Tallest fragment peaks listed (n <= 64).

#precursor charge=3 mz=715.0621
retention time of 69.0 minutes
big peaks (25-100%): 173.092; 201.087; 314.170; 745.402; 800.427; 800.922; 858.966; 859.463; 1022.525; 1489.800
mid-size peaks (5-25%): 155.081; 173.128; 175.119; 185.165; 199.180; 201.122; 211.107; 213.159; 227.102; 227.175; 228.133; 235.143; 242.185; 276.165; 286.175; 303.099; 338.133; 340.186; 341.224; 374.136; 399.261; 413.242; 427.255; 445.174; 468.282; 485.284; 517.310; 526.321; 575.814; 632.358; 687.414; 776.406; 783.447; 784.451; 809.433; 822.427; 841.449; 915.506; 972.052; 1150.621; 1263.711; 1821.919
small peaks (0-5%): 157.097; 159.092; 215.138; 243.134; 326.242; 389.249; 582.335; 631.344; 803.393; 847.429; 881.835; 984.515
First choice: AELIVQPELKYGDGIQLTR (0.99)
Molecular formula: C96H159N25O30 | Calculated monoisotopic mass: 2142.1685 Da | Intensity explained: 85% | Cleavages seen: 14 of 18 | Protein: Desmoplakin (DSP, P15924) | Residues: 85-103 | Species: Homo sapiens | Observed mass: 2142.164 Da | Residues whose order the peaks leave open: A1-E2, P7-E8, G12-D13, G14-I15
Fragment ions: y1 +R 175.119; y2 +T 276.165; y3 +L 389.249; y4 +Q 517.310; y6 +GI 687.414; y8 +GD 859.463; y9 +Y 1022.525; y10 +K 1150.621; y10(2+) 575.814; y11 +L 1263.711; y11(2+) 632.358; y13 +PE 1489.800; y13(2+) 745.402; y14(2+) +Q 809.433; y15(2+) +V 858.966; y16(2+) +I 915.506; y17(2+) +L 972.052; b2 +AE 201.087; b3 +L 314.170; b4 +I 427.255; b5 +V 526.321; y8-H2O 841.449; y14-H2O(2+) 800.427; y14-NH3(2+) 800.922; a2 173.092; a3 286.175; a4 399.261; internal-IV-CO 185.165; internal-LI-CO 199.180; internal-IV 213.159; internal-LT 215.138; internal-PE 227.102; internal-LI 227.175; internal-VQ 228.133; internal-LK 242.185; internal-EL 243.134; internal-LIV 326.242; internal-PEL 340.186; internal-PELK 468.282; internal-PELKY 631.344

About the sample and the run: The sample was taken from Homo sapiens. The sample: strain: HEK293; material: cell lysate; extract: GFP-Trap affinity pull-down. Peptides were produced with trypsin as the protease. Note that the data were acquired on Q Exactive HF-X with HCD fragmentation.